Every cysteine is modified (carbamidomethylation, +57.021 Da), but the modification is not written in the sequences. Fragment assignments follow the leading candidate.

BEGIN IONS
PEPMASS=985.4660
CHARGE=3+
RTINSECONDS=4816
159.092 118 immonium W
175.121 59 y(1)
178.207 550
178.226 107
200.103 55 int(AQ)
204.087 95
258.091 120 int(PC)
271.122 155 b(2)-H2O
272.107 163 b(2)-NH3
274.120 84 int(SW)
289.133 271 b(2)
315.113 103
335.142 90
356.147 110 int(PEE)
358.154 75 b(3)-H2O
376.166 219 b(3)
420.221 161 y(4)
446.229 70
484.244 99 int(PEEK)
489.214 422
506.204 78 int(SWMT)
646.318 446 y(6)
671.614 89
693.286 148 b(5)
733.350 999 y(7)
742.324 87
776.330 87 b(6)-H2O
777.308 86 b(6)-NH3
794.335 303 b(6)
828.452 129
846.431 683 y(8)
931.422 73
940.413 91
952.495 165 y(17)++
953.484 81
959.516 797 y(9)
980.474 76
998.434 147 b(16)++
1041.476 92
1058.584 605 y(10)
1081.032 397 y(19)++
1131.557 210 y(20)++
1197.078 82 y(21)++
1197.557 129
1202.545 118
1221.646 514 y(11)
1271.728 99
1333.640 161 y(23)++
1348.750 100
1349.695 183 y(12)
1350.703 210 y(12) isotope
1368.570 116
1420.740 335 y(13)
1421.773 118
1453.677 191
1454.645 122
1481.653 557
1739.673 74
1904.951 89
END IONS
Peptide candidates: {"CKSWMTPCPEEKAQYVLISPEASSR": "99%"}
Molecular formula: C127H200N34O41S3
Matched intensity: 68%
Bond coverage: 16 of 24
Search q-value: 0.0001
Observed mass: 2953.376 Da
Residues the ladder does not order: C1-K2, P7-C8, P9-K12, P20-E21, A22-S24

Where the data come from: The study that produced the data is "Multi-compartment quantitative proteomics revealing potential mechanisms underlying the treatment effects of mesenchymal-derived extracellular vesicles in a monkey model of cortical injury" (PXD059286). Sampled organism(s): Macaca mulatta. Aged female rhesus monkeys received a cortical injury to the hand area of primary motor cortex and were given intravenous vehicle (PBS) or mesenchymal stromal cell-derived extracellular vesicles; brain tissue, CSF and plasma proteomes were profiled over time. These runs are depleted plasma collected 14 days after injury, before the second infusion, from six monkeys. Experimental condition: material: depleted plasma; health: cortical injury of primary motor cortex; time: 14 days after injury (before second infusion). Digestion protease: trypsin. Measured on Orbitrap Fusion Lumos (HCD).